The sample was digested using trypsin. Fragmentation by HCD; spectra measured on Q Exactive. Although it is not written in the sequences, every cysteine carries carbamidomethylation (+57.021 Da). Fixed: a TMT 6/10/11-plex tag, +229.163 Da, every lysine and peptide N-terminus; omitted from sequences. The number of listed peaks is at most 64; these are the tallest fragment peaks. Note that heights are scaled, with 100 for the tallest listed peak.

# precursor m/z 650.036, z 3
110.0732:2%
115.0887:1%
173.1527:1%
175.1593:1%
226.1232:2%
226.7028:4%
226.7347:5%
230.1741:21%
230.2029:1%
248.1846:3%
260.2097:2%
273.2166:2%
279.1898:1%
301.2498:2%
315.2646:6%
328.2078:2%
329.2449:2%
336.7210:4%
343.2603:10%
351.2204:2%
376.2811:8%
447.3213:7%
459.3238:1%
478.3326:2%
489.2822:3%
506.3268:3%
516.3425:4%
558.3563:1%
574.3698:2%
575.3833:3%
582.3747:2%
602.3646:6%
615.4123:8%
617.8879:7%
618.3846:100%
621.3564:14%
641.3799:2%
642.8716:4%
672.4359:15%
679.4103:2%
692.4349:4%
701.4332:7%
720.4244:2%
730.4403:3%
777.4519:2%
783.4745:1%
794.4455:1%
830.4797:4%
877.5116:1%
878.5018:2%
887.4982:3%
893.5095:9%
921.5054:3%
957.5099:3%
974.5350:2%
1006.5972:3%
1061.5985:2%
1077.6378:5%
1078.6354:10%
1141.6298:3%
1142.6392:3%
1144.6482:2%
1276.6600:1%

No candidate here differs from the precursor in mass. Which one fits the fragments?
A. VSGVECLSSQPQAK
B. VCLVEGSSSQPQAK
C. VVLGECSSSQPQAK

B = VCLVEGSSSQPQAK. Matched b and y ions: 9 for A, 14 for B and 10 for C.

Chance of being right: 0.99
Matched peaks: 230.1741 = intact tag, 301.2498 = a1, 328.2078 = y4-NH3²⁺, 329.2449 = b1, 336.7210 = y4²⁺, 376.2811 = y1, 447.3213 = y2, 489.2822 = b2, 558.3563 = y3-NH3, 574.3698 = a3, 575.3833 = y3, 602.3646 = b3, 672.4359 = y4, 701.4332 = b4, 783.4745 = y5-NH3, 830.4797 = b5, 887.4982 = b6, 974.5350 = b7, 1061.5985 = y8, 1276.6600 = b10